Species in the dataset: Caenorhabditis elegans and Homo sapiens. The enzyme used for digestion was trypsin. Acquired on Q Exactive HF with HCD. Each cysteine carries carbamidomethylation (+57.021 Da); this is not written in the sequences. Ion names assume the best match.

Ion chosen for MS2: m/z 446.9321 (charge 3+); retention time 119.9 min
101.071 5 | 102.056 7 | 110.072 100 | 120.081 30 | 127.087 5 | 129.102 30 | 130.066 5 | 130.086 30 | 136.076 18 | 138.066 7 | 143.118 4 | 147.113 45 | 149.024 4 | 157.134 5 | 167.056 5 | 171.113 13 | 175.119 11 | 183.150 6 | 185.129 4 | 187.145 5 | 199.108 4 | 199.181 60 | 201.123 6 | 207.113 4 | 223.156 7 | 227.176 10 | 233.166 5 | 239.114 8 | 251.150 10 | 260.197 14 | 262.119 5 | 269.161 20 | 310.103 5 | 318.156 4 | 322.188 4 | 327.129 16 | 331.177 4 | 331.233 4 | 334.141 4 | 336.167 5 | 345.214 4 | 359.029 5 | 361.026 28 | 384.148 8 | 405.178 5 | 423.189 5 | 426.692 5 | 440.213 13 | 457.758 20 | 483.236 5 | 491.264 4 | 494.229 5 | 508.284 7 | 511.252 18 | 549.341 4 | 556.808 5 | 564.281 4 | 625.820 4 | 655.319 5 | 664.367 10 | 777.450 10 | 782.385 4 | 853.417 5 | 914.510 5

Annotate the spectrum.
110.072 [immonium H], 120.081 [immonium F], 129.102 [y1-18], 130.086 [y1-17], 147.113 [y1], 157.134 [int(AL-28)], 171.113 [int(PT-28)], 185.129 [int(AL)], 199.108 [int(PT)], 199.181 [a2], 223.156 [int(HI-28)], 227.176 [b2], 239.114 [int(TH)], 251.150 [int(HI)], 260.197 [y2], 318.156 [int(PTH-18)], 331.233 [y3], 334.141 [int(DFA)], 336.167 [int(PTH)], 405.178 [int(DFAA)], 457.758 [y8^2+], 508.284 [y9^2+], 549.341 [y5], 556.808 [y10^2+], 564.281 [int(PTHID)], 664.367 [y6], 777.450 [y7], 914.510 [y8]

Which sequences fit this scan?
1. IIPTHIDFAALK, probability 99%

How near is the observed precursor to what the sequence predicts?
The calculated m/z is 446.9309, so the error is +2.8 ppm.